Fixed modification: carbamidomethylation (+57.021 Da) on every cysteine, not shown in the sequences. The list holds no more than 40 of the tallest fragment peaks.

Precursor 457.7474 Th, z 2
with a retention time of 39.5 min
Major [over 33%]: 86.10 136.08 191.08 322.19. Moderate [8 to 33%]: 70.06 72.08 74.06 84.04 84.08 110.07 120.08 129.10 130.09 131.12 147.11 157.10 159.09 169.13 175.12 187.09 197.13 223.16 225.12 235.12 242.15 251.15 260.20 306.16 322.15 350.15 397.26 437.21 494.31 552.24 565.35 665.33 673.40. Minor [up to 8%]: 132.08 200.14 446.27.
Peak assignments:
147.11  y1 +K
260.20  y2 +I
397.26  y3 +H
494.31  y4 +P
565.35  y5 +A
350.15  b2 +YW
129.10  y1-H2O
130.09  y1-NH3
322.15  a2
223.16  internal-HI-CO
235.12  internal-PH
251.15  internal-HI
306.16  internal-APH
70.06  immonium P
84.08  immonium K-NH3
86.10  immonium L/I
110.07  immonium H
136.08  immonium Y
159.09  immonium W
ID: YWAPHIK (near certain)
Formula: C46H63N11O9
Theoretical neutral mass: 913.4810 Da
Error: -0.8 ppm
Share of listed intensity explained: 57%

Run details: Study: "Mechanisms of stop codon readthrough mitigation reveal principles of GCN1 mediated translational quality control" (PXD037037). Organisms in this study: Caenorhabditis elegans and Homo sapiens. Protein digestion was performed with trypsin. Acquisition details: instrument Q Exactive HF, fragmentation HCD.